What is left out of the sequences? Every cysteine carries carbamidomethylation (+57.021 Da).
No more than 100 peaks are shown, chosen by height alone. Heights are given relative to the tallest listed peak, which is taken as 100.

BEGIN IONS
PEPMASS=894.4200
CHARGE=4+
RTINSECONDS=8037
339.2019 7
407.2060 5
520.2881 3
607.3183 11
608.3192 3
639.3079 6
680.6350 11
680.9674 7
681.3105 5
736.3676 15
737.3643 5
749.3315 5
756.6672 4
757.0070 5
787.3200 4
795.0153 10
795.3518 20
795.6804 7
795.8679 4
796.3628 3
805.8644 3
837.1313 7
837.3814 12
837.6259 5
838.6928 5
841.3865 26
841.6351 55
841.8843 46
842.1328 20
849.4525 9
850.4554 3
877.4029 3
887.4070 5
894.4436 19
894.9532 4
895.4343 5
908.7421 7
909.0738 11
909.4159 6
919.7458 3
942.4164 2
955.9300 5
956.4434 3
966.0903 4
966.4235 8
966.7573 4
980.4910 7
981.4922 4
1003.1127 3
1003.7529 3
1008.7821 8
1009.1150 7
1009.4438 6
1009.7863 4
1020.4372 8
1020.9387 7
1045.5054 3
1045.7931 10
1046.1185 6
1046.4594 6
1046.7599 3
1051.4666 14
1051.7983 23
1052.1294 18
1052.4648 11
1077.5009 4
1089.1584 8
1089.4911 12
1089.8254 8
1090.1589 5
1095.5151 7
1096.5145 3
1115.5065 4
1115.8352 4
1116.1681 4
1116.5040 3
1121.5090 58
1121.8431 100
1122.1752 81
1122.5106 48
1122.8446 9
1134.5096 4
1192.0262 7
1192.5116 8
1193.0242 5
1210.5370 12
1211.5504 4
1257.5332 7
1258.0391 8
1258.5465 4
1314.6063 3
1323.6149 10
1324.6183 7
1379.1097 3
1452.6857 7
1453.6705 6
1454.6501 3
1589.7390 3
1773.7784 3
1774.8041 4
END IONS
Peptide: VIPLQQGDEREEEEGLYHELDDMLESITMR
Estimated confidence: 99%
PTMs: none
Molecular formula: C151H240N40O56S2
Precursor mass error: -2.6 ppm
Source protein: Fanconi anemia group I protein isoform X1 (Fanci, A0A8C2MN62)
Location: 681-710
Species: Cricetulus griseus
Observed mass: 3573.651 Da
Residues the ladder does not order: V1-I2, G7-D8, R10-Y17, D22-M23, T28-R30
Fragment assignments:
| m/z | ion |
|---|---|
| 339.2019 | internal-PLQ |
| 407.2060 | y3 |
| 520.2881 | y4 |
| 607.3183 | y5 |
| 608.3192 | y5 isotope |
| 639.3079 | internal-PLQQGD |
| 736.3676 | y6 |
| 737.3643 | y6 isotope |
| 841.3865 | y28++++ |
| 841.6351 | y28++++ isotope |
| 841.8843 | y28++++ 2nd isotope |
| 842.1328 | y28++++ 3rd isotope |
| 849.4525 | y7 |
| 850.4554 | y7 isotope |
| 908.7421 | y22+++ |
| 909.0738 | y22+++ isotope |
| 909.4159 | y22+++ 2nd isotope |
| 966.0903 | y24+++ |
| 966.4235 | y24+++ isotope |
| 966.7573 | y24+++ 2nd isotope |
| 980.4910 | b9 |
| 981.4922 | b9 isotope |
| 1008.7821 | y25+++ |
| 1009.1150 | y25+++ isotope |
| 1009.4438 | y25+++ 2nd isotope |
| 1009.7863 | y25+++ 3rd isotope |
| 1051.4666 | y26+++ |
| 1051.7983 | y26+++ isotope |
| 1052.1294 | y26+++ 2nd isotope |
| 1052.4648 | y26+++ 3rd isotope |
| 1077.5009 | y9-H2O |
| 1089.1584 | y27+++ |
| 1089.4911 | y27+++ isotope |
| 1089.8254 | y27+++ 2nd isotope |
| 1090.1589 | y27+++ 3rd isotope |
| 1095.5151 | y9 |
| 1096.5145 | y9 isotope |
| 1121.5090 | y28+++ |
| 1121.8431 | y28+++ isotope |
| 1122.1752 | y28+++ 2nd isotope |
| 1122.5106 | y28+++ 3rd isotope |
| 1192.5116 | y10-H2O |
| 1210.5370 | y10 |
| 1211.5504 | y10 isotope |
| 1323.6149 | y11 |
| 1324.6183 | y11 isotope |
| 1452.6857 | y12 |
| 1589.7390 | y13 |

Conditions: The sample material stems from Cricetulus griseus. Recorded for this sample: strain: CHO-K1 (monoclonal antibody producing); material: cells; medium: SFM-II; treatment: 37 °C (no shift). The peptides come from proteins digested with trypsin. Tandem mass spectra were obtained on Orbitrap Eclipse by means of HCD fragmentation.